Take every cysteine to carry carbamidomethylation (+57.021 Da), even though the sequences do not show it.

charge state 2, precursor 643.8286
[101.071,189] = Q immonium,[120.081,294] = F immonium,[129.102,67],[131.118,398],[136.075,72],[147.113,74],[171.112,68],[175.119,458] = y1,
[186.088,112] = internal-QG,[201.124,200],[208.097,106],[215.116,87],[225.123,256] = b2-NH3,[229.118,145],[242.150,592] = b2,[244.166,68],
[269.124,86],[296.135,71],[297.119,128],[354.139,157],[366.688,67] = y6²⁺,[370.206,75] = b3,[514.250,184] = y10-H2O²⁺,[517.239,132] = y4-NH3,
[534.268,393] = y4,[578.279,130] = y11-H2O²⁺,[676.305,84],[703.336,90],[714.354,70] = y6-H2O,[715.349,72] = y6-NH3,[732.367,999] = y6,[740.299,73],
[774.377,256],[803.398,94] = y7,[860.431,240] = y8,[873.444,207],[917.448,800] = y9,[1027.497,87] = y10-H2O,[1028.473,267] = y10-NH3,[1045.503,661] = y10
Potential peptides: {"LQQGGAPTPFDR": "99%"}
Mods: none
Theoretical neutral mass: 1285.6415 Da
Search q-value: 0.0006
Neutral mass: 1285.643 Da
Peptide ends: one end was not made by the enzyme

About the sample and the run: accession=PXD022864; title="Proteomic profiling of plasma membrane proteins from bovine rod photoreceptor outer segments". Species in the dataset: Bos taurus and Mus musculus. Sample details: material: retina serial section; section number: 2. For digestion, trypsin was used. Instrument and fragmentation method: Q Exactive HF, HCD.